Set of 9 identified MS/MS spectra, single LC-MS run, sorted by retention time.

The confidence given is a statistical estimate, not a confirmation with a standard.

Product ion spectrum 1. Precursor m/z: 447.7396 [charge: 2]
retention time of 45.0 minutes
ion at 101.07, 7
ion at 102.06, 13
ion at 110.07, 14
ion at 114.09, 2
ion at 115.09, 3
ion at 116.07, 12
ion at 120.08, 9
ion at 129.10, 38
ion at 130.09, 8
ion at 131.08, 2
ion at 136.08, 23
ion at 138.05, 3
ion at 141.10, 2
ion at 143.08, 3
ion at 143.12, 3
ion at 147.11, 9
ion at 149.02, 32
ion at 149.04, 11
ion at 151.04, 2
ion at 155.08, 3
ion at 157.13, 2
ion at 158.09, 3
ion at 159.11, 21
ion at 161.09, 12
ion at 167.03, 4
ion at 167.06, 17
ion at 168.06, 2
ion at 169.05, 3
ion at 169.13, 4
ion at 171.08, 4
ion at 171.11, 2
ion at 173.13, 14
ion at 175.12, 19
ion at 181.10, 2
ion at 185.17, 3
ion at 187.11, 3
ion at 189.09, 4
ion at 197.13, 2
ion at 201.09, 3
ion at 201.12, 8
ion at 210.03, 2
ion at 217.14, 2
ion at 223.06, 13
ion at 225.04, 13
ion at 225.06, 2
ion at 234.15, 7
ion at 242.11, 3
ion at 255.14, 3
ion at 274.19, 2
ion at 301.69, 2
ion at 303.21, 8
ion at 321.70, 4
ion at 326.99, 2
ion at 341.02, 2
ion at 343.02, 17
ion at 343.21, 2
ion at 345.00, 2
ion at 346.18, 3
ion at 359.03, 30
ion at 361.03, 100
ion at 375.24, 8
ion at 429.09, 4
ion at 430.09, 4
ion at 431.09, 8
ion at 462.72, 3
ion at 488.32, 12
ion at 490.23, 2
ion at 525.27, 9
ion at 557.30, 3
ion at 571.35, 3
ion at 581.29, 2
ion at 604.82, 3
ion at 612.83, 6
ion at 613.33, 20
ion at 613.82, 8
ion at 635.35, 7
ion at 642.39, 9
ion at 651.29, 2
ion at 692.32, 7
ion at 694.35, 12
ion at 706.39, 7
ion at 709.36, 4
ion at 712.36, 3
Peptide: TSAM[Oxidation]LTVR - 90%
Bond coverage: 6 of 7; Taxon: Homo sapiens
Explained peaks: y1 (175.12), y2 (274.19), y3 (375.24), y4 (488.32), y5 (635.35), y6 (706.39), b2 (189.09), y1-NH3 (158.09), y6-CH4SO (642.39), b2-H2O (171.08), b3-H2O (242.11), a2 (161.09)

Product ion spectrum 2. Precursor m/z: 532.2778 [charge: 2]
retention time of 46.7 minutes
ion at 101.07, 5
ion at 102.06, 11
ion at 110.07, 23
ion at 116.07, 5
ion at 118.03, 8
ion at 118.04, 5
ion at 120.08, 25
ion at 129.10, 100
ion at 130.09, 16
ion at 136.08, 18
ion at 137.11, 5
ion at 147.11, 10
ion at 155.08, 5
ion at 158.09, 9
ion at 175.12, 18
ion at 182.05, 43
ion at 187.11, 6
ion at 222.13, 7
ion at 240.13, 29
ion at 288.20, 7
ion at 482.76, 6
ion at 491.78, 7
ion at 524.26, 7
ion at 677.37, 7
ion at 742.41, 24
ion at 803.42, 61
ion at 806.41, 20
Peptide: KELEM[Oxidation]EIR - 90%; else EKEELM[Oxidation]LR - 5%
Bond coverage: 3 of 7; Taxon: Mus musculus
Explained peaks, assuming the first: y1 (175.12), y2 (288.20), y6 (806.41), y1-NH3 (158.09), y6-CH4SO (742.41), b2-H2O (240.13), imm. E (102.06)

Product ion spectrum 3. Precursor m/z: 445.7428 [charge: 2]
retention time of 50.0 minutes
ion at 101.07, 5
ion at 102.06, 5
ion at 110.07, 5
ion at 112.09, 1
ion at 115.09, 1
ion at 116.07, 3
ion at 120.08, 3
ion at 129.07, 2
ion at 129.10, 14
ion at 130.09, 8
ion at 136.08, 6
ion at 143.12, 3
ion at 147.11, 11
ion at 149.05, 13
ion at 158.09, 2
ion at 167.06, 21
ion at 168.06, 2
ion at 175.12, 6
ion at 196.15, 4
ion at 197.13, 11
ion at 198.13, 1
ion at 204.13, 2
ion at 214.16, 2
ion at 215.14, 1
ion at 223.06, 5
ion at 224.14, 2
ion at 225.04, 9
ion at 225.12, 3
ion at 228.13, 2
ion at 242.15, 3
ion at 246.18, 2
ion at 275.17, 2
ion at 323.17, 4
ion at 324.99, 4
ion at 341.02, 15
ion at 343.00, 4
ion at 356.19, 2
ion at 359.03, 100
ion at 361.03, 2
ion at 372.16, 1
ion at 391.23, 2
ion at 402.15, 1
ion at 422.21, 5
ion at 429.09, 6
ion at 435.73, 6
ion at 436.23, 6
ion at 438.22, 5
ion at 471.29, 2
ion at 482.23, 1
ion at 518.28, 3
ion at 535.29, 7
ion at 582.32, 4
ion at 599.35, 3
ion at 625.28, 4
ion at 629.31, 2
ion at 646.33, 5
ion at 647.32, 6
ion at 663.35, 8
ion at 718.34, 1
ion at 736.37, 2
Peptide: GGIQIM[Oxidation]AGK - 90%
Bond coverage: 6 of 8
Explained peaks: y1 (147.11), y2 (204.13), y3 (275.17), y4 (422.21), y5 (535.29), y6 (663.35), b3 (228.13), b4 (356.19), y1-H2O (129.10), y1-NH3 (130.09), y5-CH4SO (471.29), y6-CH4SO (599.35), y6-NH3 (646.33), imm. Q (101.07)

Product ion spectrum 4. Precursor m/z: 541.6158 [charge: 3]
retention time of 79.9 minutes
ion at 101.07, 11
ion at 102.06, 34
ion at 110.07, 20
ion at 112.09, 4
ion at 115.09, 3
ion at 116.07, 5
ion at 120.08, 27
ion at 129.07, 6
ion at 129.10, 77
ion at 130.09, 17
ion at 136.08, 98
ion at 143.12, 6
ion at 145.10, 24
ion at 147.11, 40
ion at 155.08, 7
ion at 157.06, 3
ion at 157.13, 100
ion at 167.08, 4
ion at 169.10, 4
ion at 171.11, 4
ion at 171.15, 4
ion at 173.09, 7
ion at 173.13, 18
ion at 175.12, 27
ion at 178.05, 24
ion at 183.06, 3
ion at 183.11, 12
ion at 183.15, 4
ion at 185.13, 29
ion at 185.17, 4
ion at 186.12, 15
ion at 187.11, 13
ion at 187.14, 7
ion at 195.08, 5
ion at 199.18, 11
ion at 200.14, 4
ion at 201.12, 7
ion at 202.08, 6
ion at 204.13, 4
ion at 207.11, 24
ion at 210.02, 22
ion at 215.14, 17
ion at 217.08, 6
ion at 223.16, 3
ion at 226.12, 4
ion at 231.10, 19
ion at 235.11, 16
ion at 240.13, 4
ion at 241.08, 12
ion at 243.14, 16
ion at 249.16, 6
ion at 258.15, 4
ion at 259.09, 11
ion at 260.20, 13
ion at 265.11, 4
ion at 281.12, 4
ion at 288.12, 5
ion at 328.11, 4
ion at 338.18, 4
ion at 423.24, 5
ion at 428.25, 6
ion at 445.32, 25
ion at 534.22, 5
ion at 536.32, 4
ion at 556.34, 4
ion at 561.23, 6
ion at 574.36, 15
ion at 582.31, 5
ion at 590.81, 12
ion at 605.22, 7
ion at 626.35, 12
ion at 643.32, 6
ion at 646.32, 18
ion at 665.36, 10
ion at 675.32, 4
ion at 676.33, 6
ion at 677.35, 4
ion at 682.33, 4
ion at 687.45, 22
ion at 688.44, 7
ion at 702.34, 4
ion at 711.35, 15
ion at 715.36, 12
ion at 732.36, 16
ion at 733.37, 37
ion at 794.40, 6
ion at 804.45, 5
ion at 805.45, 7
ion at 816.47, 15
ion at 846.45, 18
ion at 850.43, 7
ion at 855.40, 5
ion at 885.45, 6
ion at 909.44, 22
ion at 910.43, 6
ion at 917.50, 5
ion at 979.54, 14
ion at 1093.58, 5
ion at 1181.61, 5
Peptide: ALEESNYELEGKIK - 99%
Bond coverage: 10 of 13
Explained peaks: y1 (147.11), y2 (260.20), y4 (445.32), y5 (574.36), y6 (687.45), y7 (816.47), y8 (979.54), y9 (1093.58), y10^2 (590.81), b2 (185.13), b12^2 (682.33), y1-H2O (129.10), y1-NH3 (130.09), y5-H2O (556.34), y10-NH3^2 (582.31), y11-H2O^2 (646.32), y12-NH3^2 (711.35), a2 (157.13), int(LEGK) (428.25), imm. E (102.06), imm. Y (136.08)

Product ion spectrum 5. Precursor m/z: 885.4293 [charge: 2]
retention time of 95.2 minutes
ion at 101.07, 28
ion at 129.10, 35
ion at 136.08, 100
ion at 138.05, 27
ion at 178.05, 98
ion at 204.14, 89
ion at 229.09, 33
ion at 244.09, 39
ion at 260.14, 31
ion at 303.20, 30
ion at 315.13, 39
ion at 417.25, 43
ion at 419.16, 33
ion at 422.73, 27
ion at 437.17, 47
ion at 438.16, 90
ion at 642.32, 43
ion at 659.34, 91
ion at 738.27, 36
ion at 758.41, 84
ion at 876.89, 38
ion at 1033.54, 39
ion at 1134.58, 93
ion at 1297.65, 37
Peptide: QDAGTYTFQVQNNVGK - 99%
Bond coverage: 10 of 15; Taxon: Homo sapiens
Explained peaks: y2 (204.14), y3 (303.20), y4 (417.25), y6 (659.34), y7 (758.41), y9 (1033.54), y10 (1134.58), y11 (1297.65), b2 (244.09), b3 (315.13), y1-H2O (129.10), y6-NH3 (642.32), a1 (101.07), int(NN) (229.09), imm. Y (136.08)

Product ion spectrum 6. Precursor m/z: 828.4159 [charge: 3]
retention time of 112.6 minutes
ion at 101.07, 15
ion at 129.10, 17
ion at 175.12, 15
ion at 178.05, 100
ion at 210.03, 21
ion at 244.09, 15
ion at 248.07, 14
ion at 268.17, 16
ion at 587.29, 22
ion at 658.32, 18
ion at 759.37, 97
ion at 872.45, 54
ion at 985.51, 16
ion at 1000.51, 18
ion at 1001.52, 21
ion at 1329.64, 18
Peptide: C[Carbamidomethyl]SGPLGIEGGIISNQQITASSTHR - 90%
Bond coverage: 8 of 23
Explained peaks: y1 (175.12), y5 (587.29), y6 (658.32), y7 (759.37), y8 (872.45), y9 (1000.51), y12 (1329.64), b2 (248.07), int(EGG) (244.09), int(GPL) (268.17), imm. Q (101.07), y9 isotope (1001.52)

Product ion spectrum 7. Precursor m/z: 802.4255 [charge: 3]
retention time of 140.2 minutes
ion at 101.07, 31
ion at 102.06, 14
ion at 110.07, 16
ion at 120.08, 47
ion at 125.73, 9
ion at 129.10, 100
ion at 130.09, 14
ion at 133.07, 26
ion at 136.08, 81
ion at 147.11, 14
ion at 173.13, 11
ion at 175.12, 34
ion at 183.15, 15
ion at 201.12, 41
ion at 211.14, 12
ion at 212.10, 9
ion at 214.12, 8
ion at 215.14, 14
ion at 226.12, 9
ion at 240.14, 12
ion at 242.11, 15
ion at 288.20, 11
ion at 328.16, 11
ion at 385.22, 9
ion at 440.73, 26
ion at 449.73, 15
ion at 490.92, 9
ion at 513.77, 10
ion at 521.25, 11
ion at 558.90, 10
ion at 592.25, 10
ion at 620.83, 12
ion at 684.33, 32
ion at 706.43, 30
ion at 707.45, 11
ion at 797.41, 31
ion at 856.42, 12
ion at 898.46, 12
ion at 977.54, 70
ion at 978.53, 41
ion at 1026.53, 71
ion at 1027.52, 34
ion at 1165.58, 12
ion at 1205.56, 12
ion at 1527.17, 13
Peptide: DIRPSDITQITSTPTSSMLTIK - 90%
Bond coverage: 8 of 21; Taxon: Homo sapiens
Explained peaks: y1 (147.11), y9 (977.54), b3 (385.22), b6 (684.33), b7 (797.41), b8 (898.46), b8^2 (449.73), b9 (1026.53), b9^2 (513.77), b11^2 (620.83), y1-H2O (129.10), y1-NH3 (130.09), b8-H2O^2 (440.73), a2 (201.12), imm. Q (101.07)

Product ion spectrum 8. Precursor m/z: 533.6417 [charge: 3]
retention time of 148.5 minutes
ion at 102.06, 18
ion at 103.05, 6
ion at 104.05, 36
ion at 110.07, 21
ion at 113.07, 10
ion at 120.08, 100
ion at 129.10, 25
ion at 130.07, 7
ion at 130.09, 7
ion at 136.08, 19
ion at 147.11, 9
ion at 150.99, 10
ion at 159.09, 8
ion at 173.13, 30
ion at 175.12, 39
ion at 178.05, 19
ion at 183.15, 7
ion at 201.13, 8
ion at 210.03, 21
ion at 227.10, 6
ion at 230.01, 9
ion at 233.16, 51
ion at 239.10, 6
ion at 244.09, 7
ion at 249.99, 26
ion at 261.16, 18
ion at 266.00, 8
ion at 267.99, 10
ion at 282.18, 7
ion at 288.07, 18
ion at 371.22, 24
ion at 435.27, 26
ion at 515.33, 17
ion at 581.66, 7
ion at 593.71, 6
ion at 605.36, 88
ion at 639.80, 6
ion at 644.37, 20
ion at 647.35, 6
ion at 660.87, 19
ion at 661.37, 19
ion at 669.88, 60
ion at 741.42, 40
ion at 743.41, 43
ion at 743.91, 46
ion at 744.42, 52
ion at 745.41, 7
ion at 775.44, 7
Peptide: LFEPLRVPPDLFR - 99%
Bond coverage: 6 of 12
Explained peaks: y1 (175.12), y3 (435.27), y5 (647.35), y10^2 (605.36), y11^2 (669.88), y12^2 (743.41), b2 (261.16), y11-H2O^2 (660.87), y11-NH3^2 (661.37), a2 (233.16), int(EP) (227.10), imm. E (102.06), imm. F (120.08), y12^2 isotope (743.91), y12^2 2nd isotope (744.42)

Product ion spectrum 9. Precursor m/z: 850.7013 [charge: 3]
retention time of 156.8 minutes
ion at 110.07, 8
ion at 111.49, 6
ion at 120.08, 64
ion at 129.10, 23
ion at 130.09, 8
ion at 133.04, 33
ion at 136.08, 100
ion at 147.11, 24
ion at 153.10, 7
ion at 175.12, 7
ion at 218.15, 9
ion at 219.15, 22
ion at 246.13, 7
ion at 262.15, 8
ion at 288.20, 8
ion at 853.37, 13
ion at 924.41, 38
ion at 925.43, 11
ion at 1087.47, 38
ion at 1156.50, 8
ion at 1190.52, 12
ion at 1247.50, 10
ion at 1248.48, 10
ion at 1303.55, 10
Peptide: FTARDDFAYC[Carbamidomethyl]LNC[Carbamidomethyl]FC[Carbamidomethyl]DLYAK - 90%
Bond coverage: 7 of 19; Taxon: Homo sapiens
Explained peaks: y1 (147.11), y2 (218.15), y9 (1190.52), y10 (1303.55), b7 (853.37), b8 (924.41), b9 (1087.47), b10 (1247.50), y1-H2O (129.10), y1-NH3 (130.09), imm. F (120.08), imm. C(cam) (133.04), imm. Y (136.08)

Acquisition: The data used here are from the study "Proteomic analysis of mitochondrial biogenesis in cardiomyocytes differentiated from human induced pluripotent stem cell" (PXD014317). Species in the dataset: Homo sapiens and Mus musculus. Recorded for this sample: material: iPSC-derived cardiomyocytes; time: day 39 of differentiation; extract: mitochondria-enriched protein extract. Peptides were produced with trypsin as the protease. The instrument was Q Exactive.